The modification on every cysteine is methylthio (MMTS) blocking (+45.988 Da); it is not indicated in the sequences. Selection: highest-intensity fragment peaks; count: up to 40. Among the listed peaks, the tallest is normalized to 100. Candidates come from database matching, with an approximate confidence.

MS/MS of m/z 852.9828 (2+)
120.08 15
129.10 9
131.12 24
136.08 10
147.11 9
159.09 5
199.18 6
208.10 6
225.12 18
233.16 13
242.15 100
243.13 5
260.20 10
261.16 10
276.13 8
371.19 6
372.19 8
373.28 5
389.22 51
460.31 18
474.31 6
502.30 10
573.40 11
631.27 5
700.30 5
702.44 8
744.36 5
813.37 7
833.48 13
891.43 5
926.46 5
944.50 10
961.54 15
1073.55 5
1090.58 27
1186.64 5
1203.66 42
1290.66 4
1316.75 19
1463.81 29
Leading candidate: IQFILEQMELSILK
Confidence in the match: very high, 99%
PTMs: none; Calculated mass: 1703.9532 Da; Error: -1.3 ppm; Matched intensity: 83%; Bond coverage: 12 of 13; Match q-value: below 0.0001; Measured neutral mass: 1703.951 Da
Annotation: 147.11 (y1), 260.20 (y2), 373.28 (y3), 460.31 (y4), 573.40 (y5), 702.44 (y6), 833.48 (y7), 961.54 (y8), 1090.58 (y9), 1203.66 (y10), 1316.75 (y11), 1463.81 (y12), 242.15 (b2), 389.22 (b3), 502.30 (b4), 129.10 (y1-H2O), 1073.55 (y9-NH3), 1186.64 (y10-NH3), 225.12 (b2-NH3), 372.19 (b3-NH3), 474.31 (a4), 233.16 (internal-FI-CO), 243.13 (internal-LE), 261.16 (internal-FI), 276.13 (internal-QF), 371.19 (internal-LEQ), 120.08 (Imm-F)

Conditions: The sample originates from Saccharomyces cerevisiae. Sample details: material: whole cell lysate, affinity pulldown eluate; medium: YPD; time: mid-exponential phase. The enzyme used for digestion was trypsin. Data were collected on Q Exactive.